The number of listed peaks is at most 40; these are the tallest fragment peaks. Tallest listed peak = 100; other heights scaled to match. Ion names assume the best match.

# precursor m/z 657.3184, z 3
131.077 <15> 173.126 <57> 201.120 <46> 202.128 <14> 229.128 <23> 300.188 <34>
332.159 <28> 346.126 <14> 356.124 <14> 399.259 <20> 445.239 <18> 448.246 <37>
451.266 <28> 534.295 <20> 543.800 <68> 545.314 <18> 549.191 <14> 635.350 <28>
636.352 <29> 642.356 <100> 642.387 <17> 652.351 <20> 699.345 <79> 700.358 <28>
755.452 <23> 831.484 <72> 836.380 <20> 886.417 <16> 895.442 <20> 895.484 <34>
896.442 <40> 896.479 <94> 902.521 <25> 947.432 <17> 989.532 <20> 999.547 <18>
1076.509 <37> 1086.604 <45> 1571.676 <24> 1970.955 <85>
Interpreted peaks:
451.27  y3 +YLR
699.35  y5 +TM[Oxidation]
895.48  y7 +PV
448.25  y7^2
1571.68  y13
201.12  b2 +SL
300.19  b3 +V
399.26  b4 +V
635.35  y5-64
173.13  a2
Best hit: SLVVSSEEDEPVTM[Oxidation]YLR [probable]
Mods: oxidation on M14 | Elemental formula: C84H136N20O32S | Precursor mass error: -0.8 ppm | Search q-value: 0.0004 | Observed mass: 1968.933 Da

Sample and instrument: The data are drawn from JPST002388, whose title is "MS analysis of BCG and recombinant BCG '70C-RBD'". Sample details: organism: Mycobacterium bovis BCG; medium: Sauton medium; extract: SDS-PAGE gel band, in-gel trypsin digest. The protease used was trypsin. The mass spectrometer was TripleTOF 5600.